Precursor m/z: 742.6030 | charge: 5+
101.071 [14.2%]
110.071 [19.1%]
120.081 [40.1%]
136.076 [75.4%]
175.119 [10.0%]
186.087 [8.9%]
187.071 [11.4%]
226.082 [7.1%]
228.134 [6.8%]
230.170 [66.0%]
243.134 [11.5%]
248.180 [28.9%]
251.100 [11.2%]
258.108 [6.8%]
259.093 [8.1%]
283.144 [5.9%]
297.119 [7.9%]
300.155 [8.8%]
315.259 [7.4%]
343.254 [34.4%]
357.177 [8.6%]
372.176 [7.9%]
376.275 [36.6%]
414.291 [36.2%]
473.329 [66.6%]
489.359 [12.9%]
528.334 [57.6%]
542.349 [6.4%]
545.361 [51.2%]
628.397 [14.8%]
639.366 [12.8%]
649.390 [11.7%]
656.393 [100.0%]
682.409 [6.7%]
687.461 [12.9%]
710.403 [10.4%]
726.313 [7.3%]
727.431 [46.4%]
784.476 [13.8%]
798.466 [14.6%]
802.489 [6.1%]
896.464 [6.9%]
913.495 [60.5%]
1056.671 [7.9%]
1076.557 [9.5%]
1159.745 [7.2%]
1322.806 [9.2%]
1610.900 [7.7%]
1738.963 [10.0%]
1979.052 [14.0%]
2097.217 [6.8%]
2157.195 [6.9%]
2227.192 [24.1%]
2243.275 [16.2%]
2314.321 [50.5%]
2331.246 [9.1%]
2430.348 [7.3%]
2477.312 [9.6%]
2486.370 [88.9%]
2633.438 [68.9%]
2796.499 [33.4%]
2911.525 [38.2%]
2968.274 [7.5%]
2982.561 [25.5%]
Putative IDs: {"(tmt)-LANQAADYFGDAFK(tmt)QC(cam)QYK(tmt)DTLPK(tmt)": 0.99}
Modifications: a TMT 6/10/11-plex tag on the N-terminus, a TMT 6/10/11-plex tag on K14, carbamidomethylation on C16, a TMT 6/10/11-plex tag on K19 and a TMT 6/10/11-plex tag on K24 | Molecular formula: C157[13C]16H266N36[15N]4O47S | Explained intensity: 78% | Bond coverage: 19 of 23 | Order taken from the database: G10-D11, F13-K14, C16-Q17, T21-L22
Peak annotations: imm(Q) 101.071, imm(F) 120.081, imm(Y) 136.076, internal AN 186.087, internal AD 187.071, whole tag 230.170, internal AAD 258.108, a1 315.259, b1 343.254, y1 376.275, b2 414.291, y2 473.329, b3 528.334, a4 628.397, b4-NH3 639.366, internal QYK(tmt) 649.390, b4 656.393, y4 687.461, b5-NH3 710.403, b5 727.431, y5-H2O 784.476, b6 798.466, y5 802.489, b7-NH3 896.464, b7 913.495, b8 1076.557, y6 1159.745, y7 1322.806, y9 1610.900, y10 1738.963, y12 2243.275, y13 2314.321, y15 2486.370, y16 2633.438, y17 2796.499, y18 2911.525, y19 2982.561

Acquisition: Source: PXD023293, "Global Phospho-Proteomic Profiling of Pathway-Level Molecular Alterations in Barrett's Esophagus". The sample material stems from Homo sapiens. Recorded for this sample: material: esophageal biopsy; multiplexed: Barrett's esophagus, paired adjacent normal and non-Barrett's control biopsies. Digestion was done with trypsin. Source instrument: Q Exactive HF-X. These are deconvoluted peaks, so an ion of higher charge, the precursor included, can appear at its 1+ m/z.